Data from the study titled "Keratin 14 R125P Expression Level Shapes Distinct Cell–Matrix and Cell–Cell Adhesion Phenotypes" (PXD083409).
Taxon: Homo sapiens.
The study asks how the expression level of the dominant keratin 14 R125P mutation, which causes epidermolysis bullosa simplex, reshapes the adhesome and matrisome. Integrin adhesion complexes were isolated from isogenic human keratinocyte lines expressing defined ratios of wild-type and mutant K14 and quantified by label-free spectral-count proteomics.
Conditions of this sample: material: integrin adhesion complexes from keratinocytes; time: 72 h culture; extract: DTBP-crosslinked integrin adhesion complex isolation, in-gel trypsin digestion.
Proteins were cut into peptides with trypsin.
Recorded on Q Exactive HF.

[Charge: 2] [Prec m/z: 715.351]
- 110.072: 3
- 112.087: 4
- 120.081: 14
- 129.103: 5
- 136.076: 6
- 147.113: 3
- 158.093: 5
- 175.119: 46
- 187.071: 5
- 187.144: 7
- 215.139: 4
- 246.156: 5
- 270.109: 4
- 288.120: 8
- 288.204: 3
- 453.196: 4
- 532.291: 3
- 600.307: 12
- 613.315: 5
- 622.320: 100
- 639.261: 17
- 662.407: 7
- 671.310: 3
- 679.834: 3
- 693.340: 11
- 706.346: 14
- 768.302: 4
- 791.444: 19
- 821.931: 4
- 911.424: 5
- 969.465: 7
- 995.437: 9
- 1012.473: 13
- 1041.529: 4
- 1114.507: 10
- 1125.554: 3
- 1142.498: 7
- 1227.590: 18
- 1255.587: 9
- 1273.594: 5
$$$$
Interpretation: ADTLTDEINFLR with a sodium ion in place of a proton (+21.982 Da); the site is not settled (90%)
Measured neutral mass: 1428.687 Da
Peaks accounted for:
112.087: imm(R-NH3)
120.081: imm(F)
158.093: y1-NH3
175.119: y1
187.071: b2
187.144: int(TL-CO)
215.139: int(TL)
270.109: b3-H2O
288.120: b3
288.204: y2
453.196: int(TLTD(na))
532.291: y4-NH3
613.315: y10-H2O^2+
622.320: y10^2+
639.261: b6
662.407: y5
679.834: y11^2+
706.346: precursor-H2O^2+
768.302: b7
791.444: y6
911.424: y7-NH3
995.437: b9
1012.473: y8-NH3
1114.507: a10
1125.554: y9-NH3
1142.498: b10
1227.590: a11
1255.587: b11